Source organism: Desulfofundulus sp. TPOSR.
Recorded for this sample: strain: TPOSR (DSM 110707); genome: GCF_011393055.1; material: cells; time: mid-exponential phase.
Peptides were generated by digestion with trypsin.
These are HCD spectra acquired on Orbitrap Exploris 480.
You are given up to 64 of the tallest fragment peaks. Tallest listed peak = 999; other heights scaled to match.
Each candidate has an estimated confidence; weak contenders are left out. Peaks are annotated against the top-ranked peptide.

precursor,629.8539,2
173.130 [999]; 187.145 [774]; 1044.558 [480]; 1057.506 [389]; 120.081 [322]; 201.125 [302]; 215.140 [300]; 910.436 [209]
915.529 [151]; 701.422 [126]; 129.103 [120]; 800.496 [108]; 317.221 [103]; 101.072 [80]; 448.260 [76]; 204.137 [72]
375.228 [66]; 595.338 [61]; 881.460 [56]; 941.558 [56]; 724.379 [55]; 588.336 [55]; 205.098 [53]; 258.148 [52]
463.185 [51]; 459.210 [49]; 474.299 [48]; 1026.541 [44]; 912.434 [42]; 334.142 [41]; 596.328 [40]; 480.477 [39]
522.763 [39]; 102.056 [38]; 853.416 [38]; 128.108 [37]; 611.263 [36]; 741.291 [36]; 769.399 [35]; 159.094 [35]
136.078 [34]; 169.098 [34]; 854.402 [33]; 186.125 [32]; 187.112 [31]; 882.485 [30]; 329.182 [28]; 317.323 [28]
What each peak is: 102.056 -> imm(E); 129.103 -> y1-H2O; 187.145 -> a2; 215.140 -> b2; 258.148 -> y2-H2O; 375.228 -> y3; 459.210 -> b4; 474.299 -> y4; 588.336 -> y5; 701.422 -> y6; 800.496 -> y7; 915.529 -> y8; 1026.541 -> y9-H2O; 1044.558 -> y9
Leading candidate: TLEDVLNVVEK
Reliability: 0.99
Elemental formula: C55H95N13O20
Calculated monoisotopic mass: 1257.6816 Da
Mass error: +9.2 ppm
Intensity explained: 40%
Backbone bonds with an ion: 7 of 10
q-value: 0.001
Protein: Carbamoyl phosphate synthase large chain (carB, A0A1M6J1Q2)
Residues: 616-626
Specificity: one end was not made by the enzyme
Order not fixed by the main ion series: T1-L2, V9-K11